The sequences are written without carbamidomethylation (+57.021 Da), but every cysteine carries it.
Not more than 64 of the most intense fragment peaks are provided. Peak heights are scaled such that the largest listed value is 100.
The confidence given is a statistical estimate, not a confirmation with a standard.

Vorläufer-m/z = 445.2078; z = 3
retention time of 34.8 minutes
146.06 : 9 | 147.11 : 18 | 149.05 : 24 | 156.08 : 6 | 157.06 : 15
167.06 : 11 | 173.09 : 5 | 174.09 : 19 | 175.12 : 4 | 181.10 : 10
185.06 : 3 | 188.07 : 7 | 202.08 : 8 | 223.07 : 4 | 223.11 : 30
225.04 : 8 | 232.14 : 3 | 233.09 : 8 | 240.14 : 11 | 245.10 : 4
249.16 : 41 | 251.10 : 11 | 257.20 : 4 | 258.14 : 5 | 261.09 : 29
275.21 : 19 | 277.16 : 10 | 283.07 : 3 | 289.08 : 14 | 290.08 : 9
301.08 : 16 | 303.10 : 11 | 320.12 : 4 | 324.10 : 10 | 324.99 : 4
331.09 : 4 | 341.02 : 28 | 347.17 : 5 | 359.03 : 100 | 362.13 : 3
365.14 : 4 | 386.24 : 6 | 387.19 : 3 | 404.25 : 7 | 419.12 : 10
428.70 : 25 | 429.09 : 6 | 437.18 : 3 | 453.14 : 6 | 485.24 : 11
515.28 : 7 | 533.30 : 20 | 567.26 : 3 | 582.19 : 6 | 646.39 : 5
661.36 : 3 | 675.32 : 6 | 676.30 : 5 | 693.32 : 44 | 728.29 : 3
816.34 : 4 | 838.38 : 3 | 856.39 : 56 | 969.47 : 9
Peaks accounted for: y1 +K = 147.11, y2 +K = 275.21, y3 +E = 404.25, y4 +E = 533.30, y5 +C = 693.32, y5++ = 347.17, y6 +Y = 856.39, y6++ = 428.70, y7 +I = 969.47, y7++ = 485.24, b2 +NS = 202.08, b3 +Y = 365.14, y2-H2O = 257.20, y3-H2O = 386.24, y4-H2O = 515.28, y4-H2O++ = 258.14, y5-NH3 = 676.30, y6-H2O = 838.38, b2-NH3 = 185.06, a2 = 174.09, internal EEK = 387.19, internal CEE = 419.12, internal IYC = 437.18, internal YCE = 453.14, internal YCEE = 582.19
Peptide candidates:
1. NSYIYCEEKK - very high, 99%
Molecular formula: C58H88N14O20S | Share of listed intensity explained: 39% | Cleavages seen: 8 of 9 | Order not shown by the fragments: N1-S2

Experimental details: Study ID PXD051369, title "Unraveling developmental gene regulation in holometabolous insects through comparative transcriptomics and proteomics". The sample under study is from Bombyx mori. Conditions of this sample: material: whole animal; time: egg, freshly laid (white); stage: egg. The peptides come from proteins digested with trypsin. Precursors were fragmented using HCD; instrument: Orbitrap Exploris 480.